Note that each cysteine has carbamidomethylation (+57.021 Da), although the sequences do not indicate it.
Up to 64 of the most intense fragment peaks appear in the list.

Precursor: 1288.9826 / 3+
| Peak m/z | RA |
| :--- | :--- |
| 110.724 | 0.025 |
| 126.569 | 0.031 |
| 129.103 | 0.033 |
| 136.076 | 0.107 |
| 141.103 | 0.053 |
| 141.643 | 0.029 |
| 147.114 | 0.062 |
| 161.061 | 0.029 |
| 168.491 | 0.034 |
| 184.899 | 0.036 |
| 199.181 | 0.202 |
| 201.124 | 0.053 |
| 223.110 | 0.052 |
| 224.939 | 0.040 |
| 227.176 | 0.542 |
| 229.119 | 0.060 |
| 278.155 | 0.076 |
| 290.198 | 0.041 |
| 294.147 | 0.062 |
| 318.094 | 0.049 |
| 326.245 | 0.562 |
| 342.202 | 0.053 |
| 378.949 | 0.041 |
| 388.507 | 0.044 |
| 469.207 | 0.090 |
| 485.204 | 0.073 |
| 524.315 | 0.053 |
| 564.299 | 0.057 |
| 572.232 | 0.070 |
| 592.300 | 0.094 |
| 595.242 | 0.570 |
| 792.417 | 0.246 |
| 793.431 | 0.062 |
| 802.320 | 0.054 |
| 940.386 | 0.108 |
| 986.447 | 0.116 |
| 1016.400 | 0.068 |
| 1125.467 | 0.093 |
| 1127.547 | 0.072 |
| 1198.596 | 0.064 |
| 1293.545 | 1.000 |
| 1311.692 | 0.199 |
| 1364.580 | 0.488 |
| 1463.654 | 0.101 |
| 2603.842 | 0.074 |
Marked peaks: y1 +K (147.114); y2 +M (278.155); y5 +SDD (595.242); y8 +DMV (940.386); y10 +GQ (1125.467); y12 +PA (1293.545); y13 +A (1364.580); y14 +V (1463.654); b2 +IL (227.176); b3 +V (326.245); b11 (1127.547); b12 +A (1198.596); b13 +L (1311.692); y1-H2O (129.103); b8-H2O (792.417); a2 (199.181); internal-LS (201.124); internal-VE (229.119); internal-SDD (318.094); internal-LVE (342.202); internal-PAGQD (469.207); internal-PGNTD (485.204); internal-PGNTDS (572.232); Imm-Y (136.076)
Peptide: ILVPGNTDSTEALSLSYLVELSVVAPAGQDMVSDDMK (confidence 0.90)
Molecular formula: C167H274N40O60S2; Calculated monoisotopic mass: 3863.9060 Da; Precursor error: +5.2 ppm; Cleavages seen: 13 of 36; From protein: Mediator of RNA polymerase II transcription subunit 18 (MED18, Q9BUE0); Position in protein: 151-187; Taxon: Homo sapiens; Measured neutral mass: 3863.926 Da; Residues the ladder does not order: P4-E11, S14-V23, P26-A27, G28-Q29, D30-V32, S33-D35

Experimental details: The sample was obtained from Homo sapiens. Enzyme used for proteolysis: trypsin. Fragmentation method: HCD.